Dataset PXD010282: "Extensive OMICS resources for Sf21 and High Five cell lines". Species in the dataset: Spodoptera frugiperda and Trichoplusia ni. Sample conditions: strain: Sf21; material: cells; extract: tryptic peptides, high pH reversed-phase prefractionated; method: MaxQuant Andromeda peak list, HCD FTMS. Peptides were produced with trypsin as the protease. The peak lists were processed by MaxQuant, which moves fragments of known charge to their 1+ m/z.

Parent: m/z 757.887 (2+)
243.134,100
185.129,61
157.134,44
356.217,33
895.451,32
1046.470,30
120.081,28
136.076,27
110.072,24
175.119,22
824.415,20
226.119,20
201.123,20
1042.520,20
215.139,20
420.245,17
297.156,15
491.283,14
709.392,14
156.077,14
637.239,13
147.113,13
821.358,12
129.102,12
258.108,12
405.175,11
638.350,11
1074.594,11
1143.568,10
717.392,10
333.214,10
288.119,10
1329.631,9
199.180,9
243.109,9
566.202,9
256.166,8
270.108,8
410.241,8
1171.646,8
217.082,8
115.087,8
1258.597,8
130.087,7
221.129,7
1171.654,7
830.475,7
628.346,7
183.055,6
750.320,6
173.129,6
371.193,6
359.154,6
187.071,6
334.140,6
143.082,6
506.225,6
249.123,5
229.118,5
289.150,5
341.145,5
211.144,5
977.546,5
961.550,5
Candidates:
- LEIIPQAIAC(cam)YSH - confident, 99%
Chemical formula: C68H107N17O20S
Observed mass: 1513.759 Da
Peptide ends: one end was not made by the enzyme
Order not fixed by the main ion series: L1-E2, P5-Q6, C10-Y11
Labelled peaks: 156.077 [y1] | 243.109 [y2] | 566.202 [y4] | 637.239 [y5] | 750.320 [y6] | 821.358 [y7] | 1046.470 [y9] | 243.134 [b2] | 356.217 [b3] | 215.139 [a2] | 256.166 [internal-AIA] | 297.156 [internal-PQA] | 410.241 [internal-IPQA] | 110.072 [immonium H] | 136.076 [immonium Y]